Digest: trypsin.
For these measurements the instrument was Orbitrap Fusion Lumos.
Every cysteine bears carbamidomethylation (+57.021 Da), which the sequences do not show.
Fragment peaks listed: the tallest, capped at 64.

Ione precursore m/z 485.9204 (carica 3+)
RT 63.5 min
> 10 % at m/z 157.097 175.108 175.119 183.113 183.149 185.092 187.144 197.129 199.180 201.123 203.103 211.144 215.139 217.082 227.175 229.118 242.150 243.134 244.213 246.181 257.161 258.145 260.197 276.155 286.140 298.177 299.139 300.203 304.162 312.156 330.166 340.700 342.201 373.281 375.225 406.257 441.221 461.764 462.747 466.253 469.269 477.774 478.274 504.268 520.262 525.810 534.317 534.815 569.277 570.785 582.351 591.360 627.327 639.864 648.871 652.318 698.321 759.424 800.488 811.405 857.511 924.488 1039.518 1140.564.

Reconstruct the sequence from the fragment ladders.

In neutral form, the 3+ precursor at m/z 485.9204 has a mass of 1454.739 Da.

y ladder from the C-terminus, baseline water + proton = 19.018:
y1 175.119: +156.101 = R
y2 304.162: +129.043 = E
y3 441.221: +137.059 = H
y4 569.277: +128.056 = Q
y5 698.321: +129.044 = E
y6 811.405: +113.084 = L/I
y7 924.488: +113.083 = L/I
y8 1039.518: +115.030 = D
y9 1140.564: +101.046 = T
Beyond the last y ion, up to the whole peptide (MH+): 315.18 = unidentified residues

Sequence with mass gaps: {315.18}TDLLEQHER. Mass does not tell L from I, so L stands for either.

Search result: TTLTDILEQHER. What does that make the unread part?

315.18 Da is TTL, whose residues add up to 315.179.
Calculated mass 1454.737 Da; observed 1454.739 Da.

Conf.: high
Matched peaks:
* 175.11 = a2
* 175.12 = y1
* 185.09 = b2-18
* 203.10 = b2
* 298.18 = b3-18
* 304.16 = y2
* 312.16 = int LTD-18
* 330.17 = int LTD
* 342.20 = int DIL
* 441.22 = y3
* 462.75 = y7^2+
* 520.26 = y8^2+
* 569.28 = y4
* 570.79 = y9^2+
* 627.33 = y10^2+
* 698.32 = y5
* 811.41 = y6
* 924.49 = y7
* 1039.52 = y8
* 1140.56 = y9